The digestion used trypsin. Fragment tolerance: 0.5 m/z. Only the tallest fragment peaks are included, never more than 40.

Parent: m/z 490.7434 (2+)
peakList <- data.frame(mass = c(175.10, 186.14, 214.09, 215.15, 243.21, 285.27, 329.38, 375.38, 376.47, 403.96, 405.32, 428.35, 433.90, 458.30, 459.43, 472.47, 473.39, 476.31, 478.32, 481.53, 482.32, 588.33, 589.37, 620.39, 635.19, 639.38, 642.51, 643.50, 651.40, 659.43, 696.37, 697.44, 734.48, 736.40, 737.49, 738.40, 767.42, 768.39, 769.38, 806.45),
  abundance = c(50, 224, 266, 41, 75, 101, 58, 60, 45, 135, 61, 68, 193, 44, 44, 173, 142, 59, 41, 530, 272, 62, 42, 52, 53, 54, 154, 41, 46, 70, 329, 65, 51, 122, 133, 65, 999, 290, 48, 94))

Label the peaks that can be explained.
175.10  y(1)
186.14  a(2)
214.09  b(2)
285.27  b(3)
433.90  y(8)^2+
458.30  y(4)-H2O
476.31  y(4)
481.53  precursor-H2O^2+
620.39  b(6)
639.38  y(5)
696.37  y(6)
697.44  y(6) iso1
767.42  y(7)
768.39  y(7) iso1
806.45  b(8)

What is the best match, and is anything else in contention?
NVAGYDVSR
Posterior probability: 99%
Could also be: nothing close

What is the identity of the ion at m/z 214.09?
m/z 214.09, ion b(2), the first 2 residues (NV), charge 1+.

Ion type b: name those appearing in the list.
b2, b3, b6 and b8.

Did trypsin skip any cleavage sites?
Zero.